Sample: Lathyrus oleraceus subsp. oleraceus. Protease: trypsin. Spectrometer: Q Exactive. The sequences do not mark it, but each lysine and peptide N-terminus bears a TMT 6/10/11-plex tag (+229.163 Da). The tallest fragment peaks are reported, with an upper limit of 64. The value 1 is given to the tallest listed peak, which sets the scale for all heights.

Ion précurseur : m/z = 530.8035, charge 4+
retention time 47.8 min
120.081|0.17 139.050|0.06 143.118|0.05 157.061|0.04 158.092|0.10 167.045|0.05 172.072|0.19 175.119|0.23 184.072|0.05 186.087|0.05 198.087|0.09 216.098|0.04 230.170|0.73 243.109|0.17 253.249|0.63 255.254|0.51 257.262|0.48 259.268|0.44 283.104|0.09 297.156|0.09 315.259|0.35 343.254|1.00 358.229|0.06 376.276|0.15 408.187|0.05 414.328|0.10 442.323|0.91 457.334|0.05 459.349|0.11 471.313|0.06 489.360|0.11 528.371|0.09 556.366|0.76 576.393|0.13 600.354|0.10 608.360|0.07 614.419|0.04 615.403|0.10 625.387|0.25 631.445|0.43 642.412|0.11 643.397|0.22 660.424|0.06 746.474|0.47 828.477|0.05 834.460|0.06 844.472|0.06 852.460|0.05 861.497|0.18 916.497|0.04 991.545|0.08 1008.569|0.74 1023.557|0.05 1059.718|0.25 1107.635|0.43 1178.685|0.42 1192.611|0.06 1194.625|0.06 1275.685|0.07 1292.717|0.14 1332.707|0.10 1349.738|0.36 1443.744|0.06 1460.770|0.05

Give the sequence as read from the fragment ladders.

The precursor appears at m/z 530.8035 with charge 4+; its neutral mass is 2119.185 Da.

Start at 19.018 (water plus a proton) and follow the y series from the C-terminus:
y1 175.119: +156.101 = R
y3 631.445: +456.326 = a gap that fits K(+229.16) + V (order open)
y4 746.474: +115.029 = D
y5 861.497: +115.023 = D
y6 1008.569: +147.072 = F
y7 1107.635: +99.066 = V
y9 1292.717: +185.082 = a gap that fits A + N, or G + Q (order open)
y10 1349.738: +57.021 = G
From the last y ion to the intact peptide (MH+): 770.45 = a stretch of undetermined residues

Starting from a proton (1.007), the b series reads from the N-terminus:
b1 343.254: +342.247 = L/I with the terminal +229.16
b2 442.323: +99.069 = V
b3 556.366: +114.043 = N
b4 643.397: +87.031 = S
b6 828.477: +185.080 = a gap that fits A + N, or G + Q (order open)

From b 643.397, y 1349.738 and the neutral mass: 128.06 = Q

These singly charged ions give only part of the sequence: LVNSQG[185.082]VFDD[456.326]R. L stands for leucine or isoleucine, which have the same mass.

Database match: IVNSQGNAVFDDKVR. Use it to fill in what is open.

Gap 185.082 -> NA (185.080)
Gap 456.326 -> K(+229.16)V (456.326)
Its calculated mass is 2119.179 Da, and the precursor gives 2119.185.

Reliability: firm, 99%
Peaks accounted for: 120.08 immonium F, 158.09 y1-NH3, 172.07 int GN, 175.12 y1, 186.09 int QG, 198.09 int SQ-H2O, 216.10 int SQ, 230.17 cleaved tag, 243.11 int GNA, 315.26 a1, 343.25 b1, 414.33 a2, 442.32 b2, 457.33 int KV, 528.37 a3, 556.37 b3, 614.42 y3-NH3, 615.40 a4, 625.39 b4-H2O, 631.45 y3, 643.40 b4, 746.47 y4, 828.48 b6, 844.47 y5-NH3, 861.50 y5, 991.55 y6-NH3, 1008.57 y6, 1107.64 y7, 1275.69 y9-NH3, 1292.72 y9, 1332.71 y10-NH3, 1349.74 y10, 1460.77 y11-NH3